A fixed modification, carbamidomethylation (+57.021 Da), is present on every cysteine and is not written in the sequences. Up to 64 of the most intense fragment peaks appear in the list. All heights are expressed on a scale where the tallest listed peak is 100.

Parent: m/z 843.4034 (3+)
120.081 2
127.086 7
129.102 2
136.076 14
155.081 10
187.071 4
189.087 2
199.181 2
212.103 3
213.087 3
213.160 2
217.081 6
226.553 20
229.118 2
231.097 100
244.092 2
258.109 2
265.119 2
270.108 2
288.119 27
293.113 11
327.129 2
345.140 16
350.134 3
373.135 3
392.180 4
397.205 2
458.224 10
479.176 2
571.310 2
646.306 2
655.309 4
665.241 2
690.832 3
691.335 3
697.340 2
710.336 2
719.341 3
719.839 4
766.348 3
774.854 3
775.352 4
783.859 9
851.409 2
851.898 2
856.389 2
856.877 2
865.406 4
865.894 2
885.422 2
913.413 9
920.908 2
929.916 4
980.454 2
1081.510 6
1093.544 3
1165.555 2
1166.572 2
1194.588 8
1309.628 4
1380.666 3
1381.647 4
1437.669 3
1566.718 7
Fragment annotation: 231.097 y2, 345.140 y4, 458.224 y5, 571.310 y6, 217.081 b2, 288.119 b3, 766.348 b8, 913.413 b9, 1081.510 b11, 1194.588 b12, 1309.628 b13, 655.309 b13++, 1380.666 b14, 690.832 b14++, 1437.669 b15, 719.341 b15++, 1566.718 b16, 783.859 b16++, 929.916 b18++, 213.087 y2-H2O, 327.129 y4-H2O, 270.108 b3-H2O, 646.306 b13-H2O++, 710.336 b15-H2O++, 774.854 b16-H2O++, 775.352 b16-NH3++, 856.389 b17-H2O++, 856.877 b17-NH3++, 920.908 b18-H2O++, 189.087 a2, 885.422 a9, 127.086 int. GP-CO, 155.081 int. GP, 187.071 int. DA, 212.103 int. GGP, 213.160 int. VI, 229.118 int. ID, 244.092 int. DAG, 258.109 int. AGE, 265.119 int. EY-CO, 293.113 int. EY, 350.134 int. GEY, 373.135 int. DAGE, 392.180 int. YEV, 397.205 int. PAID, 479.176 int. GEYE, 120.081 F immonium, 136.076 Y immonium, 691.335 b14++ iso1, 719.839 b15++ iso1
Putative peptide: TDANGVAHFPAIDAGEYEVIIGGPD
Certainty: near certain, 99%
PTMs: none
Molecular formula: C112H166N28O39
Calculated monoisotopic mass: 2527.1867 Da
Mass error: +0.7 ppm
Intensity explained: 87%
Source protein: Peptidase S8 (CBS1_04240, A0ABX5QRB4)
Location: 506-530
Stretches of unproven order: T1-D2, N4-H8, P10-A11, Y17-E18, P24-D25

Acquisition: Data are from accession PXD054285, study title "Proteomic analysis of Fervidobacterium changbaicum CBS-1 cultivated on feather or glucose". Sample species: Fervidobacterium changbaicum. The sample: strain: CBS-1; genome: CP026721. Enzyme used for proteolysis: trypsin. Acquisition was done on Orbitrap Exploris 480.